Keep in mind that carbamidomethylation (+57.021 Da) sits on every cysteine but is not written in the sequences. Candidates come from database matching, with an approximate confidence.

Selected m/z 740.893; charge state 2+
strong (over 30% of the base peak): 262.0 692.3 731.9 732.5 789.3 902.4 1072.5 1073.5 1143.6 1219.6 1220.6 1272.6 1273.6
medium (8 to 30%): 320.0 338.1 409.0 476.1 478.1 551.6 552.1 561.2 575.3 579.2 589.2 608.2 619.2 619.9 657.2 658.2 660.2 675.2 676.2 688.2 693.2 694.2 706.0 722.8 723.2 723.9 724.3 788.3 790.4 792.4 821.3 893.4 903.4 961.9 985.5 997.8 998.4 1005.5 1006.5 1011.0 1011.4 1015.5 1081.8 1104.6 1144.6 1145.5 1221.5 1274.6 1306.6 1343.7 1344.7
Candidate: HAEAGLLEAIVDSR
Match confidence: 99%
Chemical formula: C63H105N19O22
Order not shown by the fragments: none
Annotated peaks: precursor-H2O²⁺ = 731.9, y12 = 1272.6, y10 = 1072.5, y7 = 789.3, b12 = 1219.6, y8 = 902.4, y12+i = 1273.6, y11 = 1143.6, y2 = 262.0, b7 = 692.3, b12+i = 1220.6, y10+i = 1073.5, b3-H2O = 320.0, b6 = 579.2, y11+i = 1144.6, y8+i = 903.4, y9-NH3 = 998.4, y6 = 660.2, b11 = 1104.6, b10 = 1005.5, b8 = 821.3, y13 = 1343.7, b4 = 409.0, y9 = 1015.5, y13+i = 1344.7, y7+i = 790.4, y4 = 476.1, b6-H2O = 561.2, b3 = 338.1, y5 = 589.2, b13 = 1306.6

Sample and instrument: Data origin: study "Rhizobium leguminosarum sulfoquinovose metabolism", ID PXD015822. Origin (species): Rhizobium cf. leguminosarum. Conditions of this sample: material: whole cell lysate; treatment: sulfoquinovose. The digest was prepared with trypsin. Peptides were fragmented with CID and the spectra were recorded on LTQ Orbitrap Elite. Fragments were measured at unit resolution, so match them within 0.5 m/z.